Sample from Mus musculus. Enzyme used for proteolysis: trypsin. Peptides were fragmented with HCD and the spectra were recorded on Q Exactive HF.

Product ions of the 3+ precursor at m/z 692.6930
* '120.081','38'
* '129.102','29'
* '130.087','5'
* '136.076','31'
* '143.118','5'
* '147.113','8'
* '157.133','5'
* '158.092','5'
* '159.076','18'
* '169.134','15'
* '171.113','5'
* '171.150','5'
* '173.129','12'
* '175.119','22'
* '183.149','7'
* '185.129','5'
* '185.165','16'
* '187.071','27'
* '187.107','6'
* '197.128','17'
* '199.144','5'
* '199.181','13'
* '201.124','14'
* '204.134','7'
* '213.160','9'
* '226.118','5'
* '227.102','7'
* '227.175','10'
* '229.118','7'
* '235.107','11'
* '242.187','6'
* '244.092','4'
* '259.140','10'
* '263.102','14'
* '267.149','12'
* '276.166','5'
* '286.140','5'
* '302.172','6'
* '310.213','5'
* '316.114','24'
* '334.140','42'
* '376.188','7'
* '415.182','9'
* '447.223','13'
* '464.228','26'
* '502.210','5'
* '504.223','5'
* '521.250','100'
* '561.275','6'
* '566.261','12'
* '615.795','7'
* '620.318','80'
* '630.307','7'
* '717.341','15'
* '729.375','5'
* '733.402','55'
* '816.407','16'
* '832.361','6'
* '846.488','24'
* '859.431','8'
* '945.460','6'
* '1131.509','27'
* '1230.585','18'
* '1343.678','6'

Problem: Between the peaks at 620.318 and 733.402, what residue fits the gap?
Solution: Spacing 113.084 -> leucine or isoleucine (L/I), residue mass 113.084.

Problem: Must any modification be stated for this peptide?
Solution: No.

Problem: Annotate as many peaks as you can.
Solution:
y1 +R: 175.119
y2 +T: 276.166
y4 +GM: 464.228
y5 +G: 521.250
y6 +V: 620.318
y7 +L: 733.402
y8 +I: 846.488
b2 +DA: 187.071
b3 +E: 316.114
b4 +V: 415.182
b5 +S: 502.210
b6 +K: 630.307
b7 +S: 717.341
b8 +D: 832.361
b9 +I: 945.460
b11 +GE: 1131.509
b11++: 566.261
b12 +V: 1230.585
b12++: 615.795
b13 +I: 1343.678
y1-NH3: 158.092
y2-NH3: 259.140
y5-NH3: 504.223
a2: 159.076
int. IG-CO: 143.118
int. IG: 171.113
int. VI-CO: 185.165
int. VS: 187.107
int. IL-CO: 199.181
int. EV-CO: 201.124
int. VI: 213.160
int. IL: 227.175
int. EV: 229.118
int. DIG: 286.140

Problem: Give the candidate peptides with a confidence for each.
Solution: DAEVSKSDIGEVILVGGMTR
Confidence in the match: 99%

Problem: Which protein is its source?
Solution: Stress-70 protein, mitochondrial (Hspa9, P38647), residues 372 to 391.

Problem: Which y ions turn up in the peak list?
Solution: y1, y2, y4, y5, y6, y7 and y8.